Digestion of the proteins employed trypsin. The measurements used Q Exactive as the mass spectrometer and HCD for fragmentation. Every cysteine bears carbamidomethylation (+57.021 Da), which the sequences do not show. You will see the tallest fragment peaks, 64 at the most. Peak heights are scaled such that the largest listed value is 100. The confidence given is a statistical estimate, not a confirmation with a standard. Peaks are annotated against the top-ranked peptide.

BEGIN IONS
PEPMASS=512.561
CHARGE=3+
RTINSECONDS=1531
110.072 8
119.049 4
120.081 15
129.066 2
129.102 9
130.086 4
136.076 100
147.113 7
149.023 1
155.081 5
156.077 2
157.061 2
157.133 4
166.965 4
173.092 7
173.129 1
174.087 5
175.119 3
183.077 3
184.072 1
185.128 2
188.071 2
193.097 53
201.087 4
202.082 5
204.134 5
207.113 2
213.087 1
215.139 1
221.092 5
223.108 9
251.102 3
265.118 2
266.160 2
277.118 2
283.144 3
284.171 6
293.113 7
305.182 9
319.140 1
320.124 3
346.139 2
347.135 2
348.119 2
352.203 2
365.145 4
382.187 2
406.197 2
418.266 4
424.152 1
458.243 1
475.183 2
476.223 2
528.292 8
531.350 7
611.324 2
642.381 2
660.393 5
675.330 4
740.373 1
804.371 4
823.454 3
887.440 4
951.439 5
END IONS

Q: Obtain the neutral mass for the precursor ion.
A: 1534.661 Da, calculated as (m/z − 1.00728) × 3.

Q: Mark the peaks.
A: immonium Y (136.08); a2 (193.10); immonium F (120.08); internal SY-CO (223.11); y1-H2O (129.10); immonium H (110.07); y4 (528.29); y1 (147.11); y2 (284.17); y7 (951.44); internal NS-CO (174.09); internal NS (202.08); b2 (221.09); y1-NH3 (130.09); y5 (675.33); y7-CH4SO (887.44); internal YNS (365.15); y6 (804.37); internal SY (251.10); y2-H2O (266.16); internal PFH (382.19); y7²⁺ (476.22); internal YNS-H2O (347.14); internal FE (277.12); internal NS-H2O (184.07); y6-CH4SO (740.37); internal FEM[+15.9949] (424.15)

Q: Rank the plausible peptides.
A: GYNSYFEM[+15.9949]PFHK [very strong]
Looks chimeric with: EAYELLTGK (2+, m/z 512.27): b2 (201.09); y2 (204.13); y3 (305.18); y4 (418.27); y5 (531.35); y6 (660.39); y7 (823.45)